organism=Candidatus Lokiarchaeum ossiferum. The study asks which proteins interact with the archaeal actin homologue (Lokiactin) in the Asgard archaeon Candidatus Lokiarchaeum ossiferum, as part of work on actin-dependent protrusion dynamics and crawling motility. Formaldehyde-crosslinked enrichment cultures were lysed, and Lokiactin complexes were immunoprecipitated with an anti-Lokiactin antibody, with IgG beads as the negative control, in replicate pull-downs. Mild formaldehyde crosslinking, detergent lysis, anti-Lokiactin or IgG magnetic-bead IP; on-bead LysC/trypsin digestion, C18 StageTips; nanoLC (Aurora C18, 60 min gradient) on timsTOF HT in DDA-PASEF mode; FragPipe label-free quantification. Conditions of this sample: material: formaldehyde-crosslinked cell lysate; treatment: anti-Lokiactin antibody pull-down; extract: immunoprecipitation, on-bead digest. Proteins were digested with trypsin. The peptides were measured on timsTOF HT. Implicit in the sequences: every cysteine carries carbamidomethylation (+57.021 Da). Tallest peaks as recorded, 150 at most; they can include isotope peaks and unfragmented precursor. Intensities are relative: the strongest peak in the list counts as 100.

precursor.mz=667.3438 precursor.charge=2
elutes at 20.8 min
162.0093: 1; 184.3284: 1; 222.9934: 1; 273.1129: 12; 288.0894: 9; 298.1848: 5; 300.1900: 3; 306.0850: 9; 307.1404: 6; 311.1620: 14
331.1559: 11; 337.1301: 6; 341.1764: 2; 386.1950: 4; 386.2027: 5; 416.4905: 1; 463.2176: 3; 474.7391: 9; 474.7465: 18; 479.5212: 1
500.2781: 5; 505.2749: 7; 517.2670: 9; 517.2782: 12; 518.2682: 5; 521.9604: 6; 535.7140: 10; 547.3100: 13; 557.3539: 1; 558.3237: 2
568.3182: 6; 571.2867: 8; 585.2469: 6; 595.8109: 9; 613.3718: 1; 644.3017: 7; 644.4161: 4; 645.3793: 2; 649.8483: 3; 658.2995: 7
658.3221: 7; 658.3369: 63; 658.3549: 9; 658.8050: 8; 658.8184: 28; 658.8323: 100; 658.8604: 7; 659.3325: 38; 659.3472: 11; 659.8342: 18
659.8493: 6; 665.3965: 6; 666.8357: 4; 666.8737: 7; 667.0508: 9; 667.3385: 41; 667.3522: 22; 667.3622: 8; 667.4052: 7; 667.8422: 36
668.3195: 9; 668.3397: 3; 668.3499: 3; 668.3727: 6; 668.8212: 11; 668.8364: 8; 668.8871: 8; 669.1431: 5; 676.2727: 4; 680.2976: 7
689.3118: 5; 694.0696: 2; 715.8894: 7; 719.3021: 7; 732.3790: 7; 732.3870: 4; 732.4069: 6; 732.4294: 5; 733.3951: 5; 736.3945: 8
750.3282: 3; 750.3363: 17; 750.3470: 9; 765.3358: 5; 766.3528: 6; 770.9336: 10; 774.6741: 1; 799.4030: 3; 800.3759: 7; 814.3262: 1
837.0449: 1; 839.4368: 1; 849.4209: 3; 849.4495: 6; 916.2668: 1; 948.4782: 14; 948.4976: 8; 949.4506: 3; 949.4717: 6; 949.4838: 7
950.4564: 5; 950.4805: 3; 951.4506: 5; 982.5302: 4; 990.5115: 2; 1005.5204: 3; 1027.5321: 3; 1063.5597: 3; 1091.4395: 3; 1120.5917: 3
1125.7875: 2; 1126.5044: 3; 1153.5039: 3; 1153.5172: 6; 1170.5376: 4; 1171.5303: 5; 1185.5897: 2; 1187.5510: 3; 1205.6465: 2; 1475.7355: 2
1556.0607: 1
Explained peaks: 307.1404 y2, 517.2782 y4, 645.3793 y5, 732.4069 y6, 948.4782 y8, 474.7465 y8^2, 386.2027 b4, 689.3118 b7, 1027.5321 b10, 1187.5510 b11, 585.2469 b6-17, 799.4030 b8-18, 800.3759 b8-17, 505.2749 b10-18^2, 1170.5376 b11-17, 658.3369 parent-18^2, 658.8323 parent-17^2, 667.3385 parent^2, 659.3325 parent-17^2 M+1, 659.8342 parent-17^2 M+2
ID: QSGITDSKPLCK
Est. probability: 0.98
Modified residues: only the fixed ones
Formula: C55H96N16O20S
Calculated mass: 1332.6708 Da
Precursor error: +1.7 ppm
Backbone bonds with an ion: 6 of 11
Protein: Phospholipase D-like domain-containing protein (NEF87_000212, A0ABY6HNF3)
Observed mass: 1332.673 Da
Order not fixed by the main ion series: Q1-I4, T5-D6, P9-L10